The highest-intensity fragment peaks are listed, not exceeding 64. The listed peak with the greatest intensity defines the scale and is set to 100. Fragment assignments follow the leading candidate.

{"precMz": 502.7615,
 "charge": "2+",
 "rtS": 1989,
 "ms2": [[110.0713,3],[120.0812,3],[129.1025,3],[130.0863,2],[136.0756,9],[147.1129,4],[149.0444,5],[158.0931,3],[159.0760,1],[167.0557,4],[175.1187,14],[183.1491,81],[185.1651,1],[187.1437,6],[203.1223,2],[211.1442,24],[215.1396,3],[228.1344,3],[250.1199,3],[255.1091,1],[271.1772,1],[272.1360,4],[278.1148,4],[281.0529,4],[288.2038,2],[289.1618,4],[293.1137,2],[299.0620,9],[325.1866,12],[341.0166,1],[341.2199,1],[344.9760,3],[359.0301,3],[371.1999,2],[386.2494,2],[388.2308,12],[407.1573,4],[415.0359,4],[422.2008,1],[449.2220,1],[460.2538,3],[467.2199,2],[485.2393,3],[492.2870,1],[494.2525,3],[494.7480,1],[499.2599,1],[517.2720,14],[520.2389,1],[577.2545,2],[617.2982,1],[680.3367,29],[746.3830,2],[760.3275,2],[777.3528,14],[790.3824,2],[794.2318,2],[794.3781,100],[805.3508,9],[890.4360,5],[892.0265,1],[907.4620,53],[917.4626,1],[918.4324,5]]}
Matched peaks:
y1	175.1187
y2	289.1618
y3	388.2308
y4	517.2720
y5	680.3367
y6	794.3781
y7	907.4620
b2	211.1442
b3	325.1866
b5	617.2982
y1-NH3	158.0931
y2-NH3	272.1360
y3-NH3	371.1999
y4-H2O	499.2599
y6-NH3	777.3528
y7-NH3	890.4360
a2	183.1491
p-NH3++	494.2525
int LN	228.1344
int NY-CO	250.1199
int NY	278.1148
int YE	293.1137
int NYE	407.1573
int LNYE	520.2389
Imm-Y	136.0756
Possible peptides:
* PLNYEVNR - 0.99
Modifications: none
Theoretical neutral mass: 1003.5087 Da
Precursor error: -0.2 ppm
Explained intensity: 79%
Cleavages seen: 7 of 7
Precursor neutral mass: 1003.508 Da

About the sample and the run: Species: Homo sapiens. Conditions of this sample: material: laser-microdissected kidney biopsy tissue (FFPE); clinical group: idiopathic nephrotic syndrome. The enzyme used for digestion was trypsin. The instrument in this experiment was Orbitrap Exploris 480; ions were fragmented by HCD.